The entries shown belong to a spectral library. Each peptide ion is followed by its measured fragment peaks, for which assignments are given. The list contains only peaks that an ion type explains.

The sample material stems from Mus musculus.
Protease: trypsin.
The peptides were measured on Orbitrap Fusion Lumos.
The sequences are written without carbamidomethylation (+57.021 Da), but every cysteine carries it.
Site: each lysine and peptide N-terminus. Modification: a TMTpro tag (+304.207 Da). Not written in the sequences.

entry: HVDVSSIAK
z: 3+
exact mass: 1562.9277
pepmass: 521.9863
110.072; I=493 [Imm-H]
187.109; I=52 [internal VS]
215.103; I=52 [internal VD]
221.641; I=229 [b1²⁺]
271.176; I=214 [b2²⁺]
305.216; I=139 [tag ion]
328.689; I=1000 [b3²⁺]
378.224; I=90 [b4²⁺]
412.734; I=119 [b5-H2O²⁺]
414.281; I=72 [a1]
421.739; I=27 [b5²⁺]
442.276; I=394 [b1]
451.323; I=292 [y1]
456.254; I=40 [b6-H2O²⁺]
541.344; I=79 [b2]
656.372; I=243 [b3]
722.478; I=45 [y4]
755.443; I=27 [b4]
809.509; I=44 [y5]
911.493; I=30 [b6-H2O]
Est. probability: 0.99